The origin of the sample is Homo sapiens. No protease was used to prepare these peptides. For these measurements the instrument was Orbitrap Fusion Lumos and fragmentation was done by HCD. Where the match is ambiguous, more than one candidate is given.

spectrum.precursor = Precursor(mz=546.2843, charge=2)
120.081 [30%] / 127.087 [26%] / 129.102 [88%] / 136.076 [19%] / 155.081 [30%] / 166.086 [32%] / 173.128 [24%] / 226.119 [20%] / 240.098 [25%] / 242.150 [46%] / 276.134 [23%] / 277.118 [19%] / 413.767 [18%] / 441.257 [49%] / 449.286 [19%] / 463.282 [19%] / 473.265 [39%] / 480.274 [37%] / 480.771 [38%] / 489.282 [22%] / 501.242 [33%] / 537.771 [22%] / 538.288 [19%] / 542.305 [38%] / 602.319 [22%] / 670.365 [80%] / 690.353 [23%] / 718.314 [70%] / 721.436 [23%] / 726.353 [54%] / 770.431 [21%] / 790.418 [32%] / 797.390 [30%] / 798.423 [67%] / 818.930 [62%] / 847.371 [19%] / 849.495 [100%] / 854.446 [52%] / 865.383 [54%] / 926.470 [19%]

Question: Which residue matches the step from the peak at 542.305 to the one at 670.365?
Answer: The gap equals 128.060 and corresponds to glutamine (Q), which has a residue mass of 128.059.

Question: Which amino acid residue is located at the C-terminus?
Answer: The residue is phenylalanine (F).

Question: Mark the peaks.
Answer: 166.086 = y1 +F, 441.257 = b4, 542.305 = b5 +T, 670.365 = b6 +Q, 798.423 = b7 +Q, 276.134 = y2-H2O, 277.118 = y2-NH3, 770.431 = a7, 537.771 = parent-NH3^2+, 120.081 = imm F

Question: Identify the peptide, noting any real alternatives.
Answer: RQGVTQQQF
Assignment confidence: 99%